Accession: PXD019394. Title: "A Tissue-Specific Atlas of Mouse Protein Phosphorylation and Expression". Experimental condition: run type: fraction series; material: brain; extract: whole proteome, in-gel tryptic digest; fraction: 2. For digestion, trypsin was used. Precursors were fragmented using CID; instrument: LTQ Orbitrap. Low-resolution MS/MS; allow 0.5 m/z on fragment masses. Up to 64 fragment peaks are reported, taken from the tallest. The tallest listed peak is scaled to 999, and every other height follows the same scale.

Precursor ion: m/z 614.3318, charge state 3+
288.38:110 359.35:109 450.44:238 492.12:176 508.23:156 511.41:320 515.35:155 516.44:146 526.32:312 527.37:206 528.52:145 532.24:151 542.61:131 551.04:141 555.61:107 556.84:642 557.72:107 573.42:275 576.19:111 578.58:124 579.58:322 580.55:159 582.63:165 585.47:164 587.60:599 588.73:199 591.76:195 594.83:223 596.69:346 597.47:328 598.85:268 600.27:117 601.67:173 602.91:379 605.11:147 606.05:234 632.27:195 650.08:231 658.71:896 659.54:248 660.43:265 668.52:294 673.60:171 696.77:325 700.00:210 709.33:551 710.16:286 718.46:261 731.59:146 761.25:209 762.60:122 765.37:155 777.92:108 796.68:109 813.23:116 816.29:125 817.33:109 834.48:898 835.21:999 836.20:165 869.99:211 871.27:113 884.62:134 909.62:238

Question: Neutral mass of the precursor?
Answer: M = (m/z − 1.00728) × 3 = 1839.974 Da.

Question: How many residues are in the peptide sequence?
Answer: It has 19 residues.

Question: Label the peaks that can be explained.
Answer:
288.38 y2
492.12 b11 2+
515.35 y10 2+
526.32 b5
573.42 y5
587.60 y12 2+
658.71 y14 2+
660.43 y6
668.52 b7
709.33 y15 2+
731.59 y7

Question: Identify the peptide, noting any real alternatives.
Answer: [Gln->pyro-Glu]-QTVLTAAGSIGQASGDLLR
ID confidence: 0.98

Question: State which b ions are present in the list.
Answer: b5, b7 and b11.